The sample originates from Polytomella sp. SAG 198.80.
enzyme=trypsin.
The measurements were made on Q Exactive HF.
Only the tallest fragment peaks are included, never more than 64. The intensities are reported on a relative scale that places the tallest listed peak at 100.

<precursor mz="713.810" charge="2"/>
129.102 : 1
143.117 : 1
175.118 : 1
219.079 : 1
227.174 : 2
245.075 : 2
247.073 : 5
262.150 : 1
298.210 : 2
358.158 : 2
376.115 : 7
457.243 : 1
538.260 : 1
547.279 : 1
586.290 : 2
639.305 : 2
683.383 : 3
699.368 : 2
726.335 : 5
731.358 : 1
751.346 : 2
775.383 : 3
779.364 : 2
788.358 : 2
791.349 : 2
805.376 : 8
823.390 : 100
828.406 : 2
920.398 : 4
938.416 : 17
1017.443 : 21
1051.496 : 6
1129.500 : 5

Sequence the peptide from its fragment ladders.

The neutral mass of the precursor (m/z 713.810, 2+) is 1425.605 Da.

We read the y series from the C-terminus, starting from water plus a proton (19.018):
y1 175.118: +156.100 = R
y2 262.150: +87.032 = S
y4 538.260: +276.110 = tentatively E + F, order unknown
y5 639.305: +101.045 = T
y6 726.335: +87.030 = S
y7 823.390: +97.055 = P
y8 938.416: +115.026 = D
y9 1051.496: +113.080 = L/I
Intact peptide (MH+) less the final y ion: 375.12 = a gap of unknown composition

The b-ion series, read from the N-terminus, with a start of 1.007 (one proton):
b2 247.073: +246.066 = tentatively D + M, order unknown
b3 376.115: +129.042 = E

Combined: (246.066 Da)ELDPST(276.110 Da)SR. These steps give only the mass of each gap. L is written for L/I.

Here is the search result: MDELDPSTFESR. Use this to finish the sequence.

246.066 Da is MD, whose residues add up to 246.067.
276.110 Da is FE, whose residues add up to 276.111.
Peptide mass: 1425.608 Da (calculated).

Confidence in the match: confident
What each peak is: 175.12 y1, 262.15 y2, 538.26 y4, 639.31 y5, 726.34 y6, 823.39 y7, 938.42 y8, 1051.50 y9, 247.07 b2, 376.12 b3, 805.38 y7-H2O, 920.40 y8-H2O, 219.08 a2, 245.08 internal-DE, 358.16 internal-DEL